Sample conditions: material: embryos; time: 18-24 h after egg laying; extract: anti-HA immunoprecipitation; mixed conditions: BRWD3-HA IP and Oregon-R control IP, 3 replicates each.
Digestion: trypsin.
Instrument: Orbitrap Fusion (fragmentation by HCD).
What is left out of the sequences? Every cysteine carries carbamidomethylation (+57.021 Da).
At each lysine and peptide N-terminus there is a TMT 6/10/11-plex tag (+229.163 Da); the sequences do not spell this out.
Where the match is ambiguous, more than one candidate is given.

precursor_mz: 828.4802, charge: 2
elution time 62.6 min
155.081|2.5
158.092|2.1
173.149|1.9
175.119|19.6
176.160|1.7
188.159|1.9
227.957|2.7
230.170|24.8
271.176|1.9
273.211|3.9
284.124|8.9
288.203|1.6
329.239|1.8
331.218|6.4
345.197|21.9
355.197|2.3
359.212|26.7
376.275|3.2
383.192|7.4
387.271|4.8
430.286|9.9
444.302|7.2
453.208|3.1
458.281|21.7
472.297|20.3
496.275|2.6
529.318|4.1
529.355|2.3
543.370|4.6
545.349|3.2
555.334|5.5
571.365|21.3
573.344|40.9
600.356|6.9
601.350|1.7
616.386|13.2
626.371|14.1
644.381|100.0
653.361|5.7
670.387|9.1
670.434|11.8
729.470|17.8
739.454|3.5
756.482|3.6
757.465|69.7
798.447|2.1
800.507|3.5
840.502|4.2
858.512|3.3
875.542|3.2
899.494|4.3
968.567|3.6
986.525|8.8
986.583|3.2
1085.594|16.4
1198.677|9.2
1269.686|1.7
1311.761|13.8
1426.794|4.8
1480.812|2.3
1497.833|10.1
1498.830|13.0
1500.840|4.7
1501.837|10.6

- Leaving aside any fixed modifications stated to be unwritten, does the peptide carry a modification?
  No, there is none to report.

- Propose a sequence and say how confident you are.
  DLIVSTQPGEVIR
Probability: 99%

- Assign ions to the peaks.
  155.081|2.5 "internal PG"
158.092|2.1 "y1-17"
173.149|1.9 "?"
175.119|19.6 "y1"
176.160|1.7 "?"
188.159|1.9 "?"
227.957|2.7 "?"
230.170|24.8 "whole tag"
271.176|1.9 "y2-17"
273.211|3.9 "?"
284.124|8.9 "internal PGE"
288.203|1.6 "y2"
329.239|1.8 "?"
331.218|6.4 "?"
345.197|21.9 "b1"
355.197|2.3 "?"
359.212|26.7 "?"
376.275|3.2 "?"
383.192|7.4 "internal PGEV"
387.271|4.8 "y3"
430.286|9.9 "a2"
444.302|7.2 "?"
453.208|3.1 "?"
458.281|21.7 "b2"
472.297|20.3 "?"
496.275|2.6 "internal PGEVI"
529.318|4.1 "?"
529.355|2.3 "?"
543.370|4.6 "a3"
545.349|3.2 "?"
555.334|5.5 "?"
571.365|21.3 "b3"
573.344|40.9 "?"
600.356|6.9 "?"
601.350|1.7 "?"
616.386|13.2 "?"
626.371|14.1 "?"
644.381|100.0 "?"
653.361|5.7 "y6-17"
670.387|9.1 "y6"
670.434|11.8 "b4"
729.470|17.8 "a5"
739.454|3.5 "b5-18"
756.482|3.6 "?"
757.465|69.7 "b5"
798.447|2.1 "y7"
800.507|3.5 "?"
840.502|4.2 "b6-18"
858.512|3.3 "b6"
875.542|3.2 "?"
899.494|4.3 "y8"
968.567|3.6 "b7-18"
986.525|8.8 "y9"
986.583|3.2 "?"
1085.594|16.4 "y10"
1198.677|9.2 "y11"
1269.686|1.7 "b10"
1311.761|13.8 "y12"
1426.794|4.8 "?"
1480.812|2.3 "?"
1497.833|10.1 "?"
1498.830|13.0 "?"
1500.840|4.7 "?"
1501.837|10.6 "?"

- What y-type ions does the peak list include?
  y1, y2, y3, y6, y7, y8, y9, y10, y11 and y12.

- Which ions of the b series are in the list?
  b1, b2, b3, b4, b5, b6 and b10.

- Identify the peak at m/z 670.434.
  The signal at m/z 670.434 is annotated b4: the first 4 residues (DLIV), charge 1+.

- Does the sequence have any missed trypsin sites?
  None were missed.